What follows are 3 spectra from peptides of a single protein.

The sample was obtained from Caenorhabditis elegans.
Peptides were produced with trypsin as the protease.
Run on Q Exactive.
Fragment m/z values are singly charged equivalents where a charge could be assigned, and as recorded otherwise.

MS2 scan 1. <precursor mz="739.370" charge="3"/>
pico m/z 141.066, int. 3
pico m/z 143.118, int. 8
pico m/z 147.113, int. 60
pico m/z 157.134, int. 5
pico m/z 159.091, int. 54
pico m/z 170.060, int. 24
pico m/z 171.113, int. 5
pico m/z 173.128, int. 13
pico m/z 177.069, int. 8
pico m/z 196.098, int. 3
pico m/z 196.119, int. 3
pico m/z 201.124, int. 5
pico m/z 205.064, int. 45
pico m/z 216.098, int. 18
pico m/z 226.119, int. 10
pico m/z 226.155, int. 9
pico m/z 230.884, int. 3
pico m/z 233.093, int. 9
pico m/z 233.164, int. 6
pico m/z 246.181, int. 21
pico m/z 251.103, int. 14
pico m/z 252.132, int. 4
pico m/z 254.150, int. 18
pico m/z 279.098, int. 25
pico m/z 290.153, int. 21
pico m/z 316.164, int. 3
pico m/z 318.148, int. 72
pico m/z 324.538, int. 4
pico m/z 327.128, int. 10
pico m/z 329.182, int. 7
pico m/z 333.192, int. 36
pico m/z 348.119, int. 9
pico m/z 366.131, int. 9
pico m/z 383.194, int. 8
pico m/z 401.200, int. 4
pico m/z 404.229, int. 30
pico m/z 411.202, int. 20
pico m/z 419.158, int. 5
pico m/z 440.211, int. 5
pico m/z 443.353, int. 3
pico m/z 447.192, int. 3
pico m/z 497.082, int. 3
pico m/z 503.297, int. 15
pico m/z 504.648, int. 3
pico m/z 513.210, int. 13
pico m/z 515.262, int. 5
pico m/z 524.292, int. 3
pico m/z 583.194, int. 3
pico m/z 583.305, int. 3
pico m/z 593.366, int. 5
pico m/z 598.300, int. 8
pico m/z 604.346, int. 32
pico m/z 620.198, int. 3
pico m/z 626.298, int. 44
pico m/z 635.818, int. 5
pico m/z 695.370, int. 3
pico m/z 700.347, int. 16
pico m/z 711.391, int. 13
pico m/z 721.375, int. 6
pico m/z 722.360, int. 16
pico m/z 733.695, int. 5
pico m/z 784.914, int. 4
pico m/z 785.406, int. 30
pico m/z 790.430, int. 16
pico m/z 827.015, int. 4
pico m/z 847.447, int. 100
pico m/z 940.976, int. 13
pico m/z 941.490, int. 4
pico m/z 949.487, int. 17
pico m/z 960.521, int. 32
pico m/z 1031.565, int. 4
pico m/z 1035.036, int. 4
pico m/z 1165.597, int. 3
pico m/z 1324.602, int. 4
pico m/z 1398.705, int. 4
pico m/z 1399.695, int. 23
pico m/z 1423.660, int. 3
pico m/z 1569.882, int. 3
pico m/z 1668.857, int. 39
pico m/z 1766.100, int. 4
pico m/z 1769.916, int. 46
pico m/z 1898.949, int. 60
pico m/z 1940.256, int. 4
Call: M(ox)GIETVAVFSDADRN(deam)SLFVK
Assignment confidence: 90%
Peak labels: 147.113 = y1 +K, 246.181 = y2 +V, 593.366 = y5 +SLF, 1165.597 = y10, 1399.695 = y12 +FS, 700.347 = y12^2, 785.406 = y14^2 +AV, 1668.857 = y15 +V, 1769.916 = y16 +T, 1898.949 = y17 +E, 1035.036 = y19^2 +GI, 205.064 = b2 +M(ox)G, 318.148 = b3 +I, 447.192 = b4 +E, 940.976 = y17-H2O^2, 141.066 = b2-CH4SO, 254.150 = b3-CH4SO, 383.194 = b4-CH4SO, 583.305 = b6-CH4SO, 177.069 = a2, 290.153 = a3, 733.695 = p-NH3^3, 401.200 = internal GIET

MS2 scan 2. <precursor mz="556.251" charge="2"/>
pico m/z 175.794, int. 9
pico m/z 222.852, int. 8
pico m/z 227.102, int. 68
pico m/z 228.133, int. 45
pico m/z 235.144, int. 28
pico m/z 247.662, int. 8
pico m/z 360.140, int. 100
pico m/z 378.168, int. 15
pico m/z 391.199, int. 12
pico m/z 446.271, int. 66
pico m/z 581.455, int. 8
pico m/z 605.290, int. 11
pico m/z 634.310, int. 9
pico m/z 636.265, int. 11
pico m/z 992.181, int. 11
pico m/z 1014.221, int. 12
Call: LNYVDFPED
Assignment confidence: 98%
Peak labels: 360.140 = y3 +PED, 228.133 = b2 +LN, 391.199 = b3 +Y, 605.290 = b5 +VD, 378.168 = internal YVD

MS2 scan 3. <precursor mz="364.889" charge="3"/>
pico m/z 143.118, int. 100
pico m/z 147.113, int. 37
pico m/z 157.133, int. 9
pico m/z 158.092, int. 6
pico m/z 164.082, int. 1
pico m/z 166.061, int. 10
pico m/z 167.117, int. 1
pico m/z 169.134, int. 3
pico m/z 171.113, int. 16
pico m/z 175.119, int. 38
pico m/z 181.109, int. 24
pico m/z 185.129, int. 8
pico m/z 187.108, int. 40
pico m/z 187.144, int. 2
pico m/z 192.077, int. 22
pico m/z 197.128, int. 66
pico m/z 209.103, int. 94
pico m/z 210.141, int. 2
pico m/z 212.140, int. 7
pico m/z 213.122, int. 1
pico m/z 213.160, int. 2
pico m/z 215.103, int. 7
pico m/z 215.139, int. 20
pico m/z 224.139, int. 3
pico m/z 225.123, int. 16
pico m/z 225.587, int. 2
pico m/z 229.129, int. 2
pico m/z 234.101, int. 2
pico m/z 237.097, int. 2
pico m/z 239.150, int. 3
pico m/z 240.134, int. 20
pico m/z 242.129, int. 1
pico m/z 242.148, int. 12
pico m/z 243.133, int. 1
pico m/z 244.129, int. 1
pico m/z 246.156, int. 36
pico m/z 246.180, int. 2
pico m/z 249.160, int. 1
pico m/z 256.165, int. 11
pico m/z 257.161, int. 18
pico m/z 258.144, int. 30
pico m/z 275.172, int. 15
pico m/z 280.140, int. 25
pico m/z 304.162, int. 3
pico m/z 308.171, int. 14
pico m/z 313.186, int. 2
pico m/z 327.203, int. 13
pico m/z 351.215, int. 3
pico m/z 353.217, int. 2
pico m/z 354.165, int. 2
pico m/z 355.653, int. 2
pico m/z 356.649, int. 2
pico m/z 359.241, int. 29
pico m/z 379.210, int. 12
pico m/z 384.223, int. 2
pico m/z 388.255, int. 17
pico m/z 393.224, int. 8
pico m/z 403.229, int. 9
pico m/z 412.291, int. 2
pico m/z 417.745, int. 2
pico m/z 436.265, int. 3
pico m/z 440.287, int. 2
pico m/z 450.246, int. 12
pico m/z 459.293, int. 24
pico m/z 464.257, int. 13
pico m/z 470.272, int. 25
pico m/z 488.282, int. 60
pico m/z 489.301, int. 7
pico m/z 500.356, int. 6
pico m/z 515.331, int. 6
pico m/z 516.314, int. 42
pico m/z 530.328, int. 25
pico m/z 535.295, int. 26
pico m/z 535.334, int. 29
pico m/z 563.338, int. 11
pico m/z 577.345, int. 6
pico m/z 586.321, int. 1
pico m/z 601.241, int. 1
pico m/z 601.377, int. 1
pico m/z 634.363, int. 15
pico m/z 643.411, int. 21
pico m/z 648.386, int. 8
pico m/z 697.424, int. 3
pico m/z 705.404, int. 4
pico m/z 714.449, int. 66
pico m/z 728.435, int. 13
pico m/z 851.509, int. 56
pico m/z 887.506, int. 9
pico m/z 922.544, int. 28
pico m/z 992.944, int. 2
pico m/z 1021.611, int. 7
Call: AVAHALAALQK
Assignment confidence: 99%
Peak labels: 147.113 = y1 +K, 275.172 = y2 +Q, 388.255 = y3 +L, 459.293 = y4 +A, 530.328 = y5 +A, 643.411 = y6 +L, 714.449 = y7 +A, 851.509 = y8 +H, 922.544 = y9 +A, 1021.611 = y10 +V, 171.113 = b2 +AV, 242.148 = b3 +A, 379.210 = b4 +H, 450.246 = b5 +A, 563.338 = b6 +L, 634.363 = b7 +A, 705.404 = b8 +A, 257.161 = y2-H2O, 258.144 = y2-NH3, 697.424 = y7-NH3, 417.745 = y8-NH3^2, 224.139 = b3-H2O, 143.118 = a2, 351.215 = a4, 535.334 = a6, 256.165 = internal ALA, 280.140 = internal AHA, 308.171 = internal VAH, 313.186 = internal ALQ, 327.203 = internal ALAA, 384.223 = internal AALQ, 393.224 = internal AHAL

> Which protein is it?
Methylcrotonoyl-CoA carboxylase subunit alpha, mitochondrial (mccc-1, O45430).

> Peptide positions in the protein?
MGIETVAVFSDADRNSLFVK (41-60), LNYVDFPED (373-381), AVAHALAALQK (479-489).

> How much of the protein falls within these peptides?
That is 40 of 671 residues, so 6%.